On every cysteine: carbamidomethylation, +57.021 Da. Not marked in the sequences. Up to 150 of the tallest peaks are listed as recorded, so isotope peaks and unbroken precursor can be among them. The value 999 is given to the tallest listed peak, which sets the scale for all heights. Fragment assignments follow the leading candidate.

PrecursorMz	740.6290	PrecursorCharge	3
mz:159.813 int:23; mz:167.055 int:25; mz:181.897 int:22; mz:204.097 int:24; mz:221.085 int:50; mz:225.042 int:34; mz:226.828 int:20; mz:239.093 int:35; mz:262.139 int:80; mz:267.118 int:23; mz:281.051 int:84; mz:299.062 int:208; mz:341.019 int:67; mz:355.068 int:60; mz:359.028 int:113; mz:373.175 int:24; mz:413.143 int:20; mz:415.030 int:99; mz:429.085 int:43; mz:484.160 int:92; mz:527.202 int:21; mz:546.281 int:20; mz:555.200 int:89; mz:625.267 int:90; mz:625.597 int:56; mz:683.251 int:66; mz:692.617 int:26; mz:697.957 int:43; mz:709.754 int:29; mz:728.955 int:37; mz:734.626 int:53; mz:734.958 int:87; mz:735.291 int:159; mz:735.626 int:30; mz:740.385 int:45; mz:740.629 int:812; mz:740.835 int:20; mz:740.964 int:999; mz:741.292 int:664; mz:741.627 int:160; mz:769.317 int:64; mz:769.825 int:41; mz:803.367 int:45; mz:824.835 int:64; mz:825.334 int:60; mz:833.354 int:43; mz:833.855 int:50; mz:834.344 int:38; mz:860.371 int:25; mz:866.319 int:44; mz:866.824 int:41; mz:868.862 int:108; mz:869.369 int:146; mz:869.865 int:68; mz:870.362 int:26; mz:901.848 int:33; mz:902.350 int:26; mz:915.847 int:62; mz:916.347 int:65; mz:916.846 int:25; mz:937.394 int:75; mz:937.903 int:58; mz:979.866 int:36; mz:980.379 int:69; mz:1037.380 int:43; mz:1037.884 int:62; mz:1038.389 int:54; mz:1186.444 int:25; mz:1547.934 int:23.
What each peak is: 262.14: y2+ | 546.28: y5+ | 803.37: y7+ | 769.32: y13++ | 833.35: y14++ | 868.86: y15++ | 937.39: y16++ | 625.27: y16+++ | 484.16: b4+ | 555.20: b5+ | 683.25: b6+ | 866.32: b15++ | 915.85: b16++ | 979.87: b17++ | 1037.38: b18++ | 373.18: y3-NH3+ | 824.84: y14-NH3++ | 527.20: a5+ | 734.63: precursor-H2O+++ | 734.96: precursor-NH3+++ | 740.63: precursor+++ | 625.60: y16+++ M+1 | 735.29: precursor-NH3+++ M+1 | 735.63: precursor-NH3+++ M+2 | 740.96: precursor+++ M+1 | 741.29: precursor+++ M+2 | 741.63: precursor+++ M+3 | 769.83: y13++ M+1 | 825.33: y14-NH3++ M+1 | 833.86: y14++ M+1 | 866.82: b15++ M+1 | 869.37: y15++ M+1 | 869.87: y15++ M+2 | 870.36: y15++ M+3 | 916.35: b16++ M+1 | 916.85: b16++ M+2 | 937.90: y16++ M+1 | 1037.88: b18++ M+1 | 1038.39: b18++ M+2
Interpretation: [Acetyl]-SGCHAQGNCCSRPCGVQDK
Est. probability: 99%
Modified residues: acetylation on the N-terminus; Calculated monoisotopic mass: 2218.8725 Da; Precursor error: -3.3 ppm; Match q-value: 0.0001; Protein: Methylthioribulose-1-phosphate dehydratase (Apip, G3GYY9); Residues: 2-20; Order not shown by the fragments: S1-C3, G7-R12, P13-C14

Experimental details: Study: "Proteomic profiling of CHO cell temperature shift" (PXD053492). Organism of origin: Cricetulus griseus. Sample details: strain: CHO-K1 (monoclonal antibody producing); material: cells; medium: SFM-II; treatment: 37 °C (no shift). The digestion used trypsin. The instrument in this experiment was Orbitrap Eclipse; ions were fragmented by HCD.